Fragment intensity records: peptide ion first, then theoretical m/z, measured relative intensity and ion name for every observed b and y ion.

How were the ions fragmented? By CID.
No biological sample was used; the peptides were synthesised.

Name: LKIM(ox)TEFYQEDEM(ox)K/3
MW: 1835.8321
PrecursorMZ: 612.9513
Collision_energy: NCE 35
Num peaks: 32
242.186 60 b2
294.148 70 y2
302.180 10 b5^2
334.134 40 y5^2
355.270 20 b3
366.702 50 b6^2
398.163 200 y6^2
423.191 70 y3
440.236 80 b7^2
479.695 450 y7^2
502.306 200 b4
521.768 200 b8^2
538.218 460 y4
553.229 360 y8^2
585.797 789 b9^2
603.353 120 b5
650.318 310 b10^2
667.260 999 y5
668.274 519 y10^2
707.832 70 b11^2
732.396 280 b6
741.792 30 y11^2
772.353 80 b12^2
795.319 839 y6
798.334 200 y12^2
845.871 170 b13^2
862.381 50 y13^2
879.464 470 b7
958.382 140 y7
1042.528 230 b8
1105.451 50 y8
1170.586 40 b9

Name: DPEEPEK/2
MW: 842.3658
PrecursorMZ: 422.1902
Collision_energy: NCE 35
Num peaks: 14
147.113 173 y1
213.087 253 b2
251.629 13 y4^2
276.155 67 y2
316.150 27 y5^2
342.130 226 b3
364.677 999 y6^2
373.208 519 y3
471.172 240 b4
502.251 360 y4
568.225 40 b5
631.293 719 y5
697.268 186 b6
728.346 13 y6

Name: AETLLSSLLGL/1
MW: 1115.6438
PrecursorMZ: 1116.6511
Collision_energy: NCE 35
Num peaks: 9
502.324 21 y5
528.303 42 b5
589.356 42 y6
615.335 85 b6
702.440 138 y7
815.524 468 y8
916.571 32 y9
928.535 999 b9
985.556 755 b10

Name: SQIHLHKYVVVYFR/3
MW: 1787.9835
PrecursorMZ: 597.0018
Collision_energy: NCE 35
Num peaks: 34
175.119 20 y1
216.098 140 b2
233.624 30 b4^2
322.187 50 y2
329.182 50 b3
358.696 30 b6^2
391.732 40 y6^2
422.743 390 b7^2
466.241 100 b4
473.263 40 y7^2
485.251 340 y3
504.275 609 b8^2
537.311 280 y8^2
553.809 889 b9^2
579.325 529 b5
584.319 629 y4
603.343 90 b10^2
605.840 90 y9^2
652.877 280 b11^2
662.382 160 y10^2
683.388 999 y5
716.384 280 b6
730.912 470 y11^2
734.409 110 b12^2
782.456 539 y6
787.454 699 y12^2
807.943 60 b13^2
844.479 100 b7
851.483 20 y13^2
945.519 440 y7
1007.542 20 b8
1073.614 40 y8
1106.611 10 b9
1210.673 20 y9

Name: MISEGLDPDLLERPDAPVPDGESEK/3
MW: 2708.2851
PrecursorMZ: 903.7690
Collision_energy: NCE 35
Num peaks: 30
332.164 10 b3
461.206 20 b4
518.228 20 b5
549.251 40 y5
620.788 10 y12^2
631.312 30 b6
698.839 50 y13^2
746.339 110 b7
761.331 50 y7
763.360 50 y14^2
819.902 90 y15^2
841.409 20 b15^2
860.400 50 y8
876.444 80 y16^2
933.958 10 y17^2
957.452 30 y9
958.419 20 b9
974.988 40 b18^2
982.484 879 y18^2
1028.490 80 y10
1039.997 559 y19^2
1071.503 20 b10
1096.540 170 y20^2
1125.050 480 y21^2
1189.572 160 y22^2
1233.088 999 y23^2
1240.569 30 y12
1282.097 20 b24^2
1289.630 30 y24^2
1313.629 30 b12

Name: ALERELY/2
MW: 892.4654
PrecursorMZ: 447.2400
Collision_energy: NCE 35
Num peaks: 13
182.081 509 y1
185.128 150 b2
295.165 50 y2
314.171 20 b3
356.703 120 b6^2
411.721 80 y6^2
424.208 120 y3
470.272 30 b4
580.309 90 y4
599.315 70 b5
709.352 519 y5
712.399 999 b6
822.436 10 y6

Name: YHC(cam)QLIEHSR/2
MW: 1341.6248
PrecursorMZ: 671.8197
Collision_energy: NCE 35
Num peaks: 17
262.151 60 y2
301.130 549 b2
399.210 190 y3
461.160 150 b3
521.759 120 y8^2
528.253 340 y4
589.219 70 b4
590.288 529 y9^2
641.337 320 y5
702.303 160 b5
754.421 180 y6
815.387 210 b6
882.479 270 y7
944.429 120 b7
1042.510 999 y8
1081.488 70 b8
1168.520 30 b9

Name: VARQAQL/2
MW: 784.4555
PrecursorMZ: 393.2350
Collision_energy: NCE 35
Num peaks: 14
132.102 110 y1
171.113 60 b2
228.140 40 b4^2
260.160 80 y2
263.658 30 b5^2
327.214 999 b3
331.198 20 y3
343.701 10 y6^2
455.272 60 b4
459.256 30 y4
526.310 220 b5
615.357 130 y5
654.368 430 b6
686.394 40 y6

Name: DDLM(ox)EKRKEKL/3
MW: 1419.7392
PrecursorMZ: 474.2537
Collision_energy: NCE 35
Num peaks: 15
231.061 70 b2
260.197 10 y2
337.221 30 y5^2
344.145 30 b3
401.269 350 y6^2
452.713 999 b7^2
465.790 50 y7^2
491.181 20 b4
517.334 20 y4
539.308 200 y8^2
581.282 40 b9^2
595.850 519 y9^2
620.223 60 b5
645.330 350 b10^2
653.363 60 y10^2

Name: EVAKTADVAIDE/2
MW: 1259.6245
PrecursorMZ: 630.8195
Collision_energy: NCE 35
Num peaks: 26
229.118 86 b2
263.087 685 y2
300.155 171 b3
358.185 57 b7^2
376.171 143 y3
428.250 628 b4
443.237 143 b9^2
447.209 485 y4
481.245 86 y9^2
499.779 228 b10^2
516.764 29 y10^2
529.298 57 b5
546.277 143 y5
557.293 314 b11^2
566.298 57 y11^2
600.335 143 b6
661.304 57 y6
715.362 86 b7
732.341 29 y7
814.430 457 b8
833.389 29 y8
885.468 400 b9
961.484 29 y9
998.552 999 b10
1032.521 86 y10
1113.579 86 b11

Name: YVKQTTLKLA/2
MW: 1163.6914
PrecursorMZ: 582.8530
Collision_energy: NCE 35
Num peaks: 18
203.139 80 y2
263.139 120 b2
331.234 110 y3
391.234 30 b3
444.318 70 y4
451.787 410 y8^2
481.787 90 b8^2
501.321 80 y9^2
519.293 120 b4
538.329 999 b9^2
545.366 50 y5
620.340 30 b5
646.413 110 y6
721.388 50 b6
774.472 130 y7
834.472 290 b7
902.567 240 y8
962.567 200 b8